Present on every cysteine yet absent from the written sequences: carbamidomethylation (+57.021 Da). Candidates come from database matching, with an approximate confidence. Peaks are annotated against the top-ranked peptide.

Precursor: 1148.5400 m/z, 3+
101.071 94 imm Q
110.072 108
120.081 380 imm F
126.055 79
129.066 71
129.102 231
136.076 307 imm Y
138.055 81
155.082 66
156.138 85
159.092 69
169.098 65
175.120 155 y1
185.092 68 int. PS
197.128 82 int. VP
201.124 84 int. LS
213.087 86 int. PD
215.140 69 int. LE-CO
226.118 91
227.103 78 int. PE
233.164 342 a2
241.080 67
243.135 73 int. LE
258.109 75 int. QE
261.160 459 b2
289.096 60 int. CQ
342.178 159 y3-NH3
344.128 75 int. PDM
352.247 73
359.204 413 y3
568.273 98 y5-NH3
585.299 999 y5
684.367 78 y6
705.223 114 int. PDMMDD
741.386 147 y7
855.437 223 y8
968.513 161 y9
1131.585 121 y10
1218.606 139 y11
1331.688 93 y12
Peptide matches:
* FLVPDMMDDICQEQFLELSYLNGVPEPSR picked at isotope +1 (0.90)
Theoretical neutral mass: 3441.5931 Da; Cleavages seen: 11 of 28; Measured neutral mass: 3442.598 Da (M+1 peak)

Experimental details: Organism of origin: Homo sapiens. Conditions of this sample: material: peripheral blood mononuclear cells; treatment: inflammatory stimulation; extract: nuclear proteins; method: Q Exactive LC-MS/MS. The protein sample was treated with trypsin for digestion. Peptide fragmentation: HCD.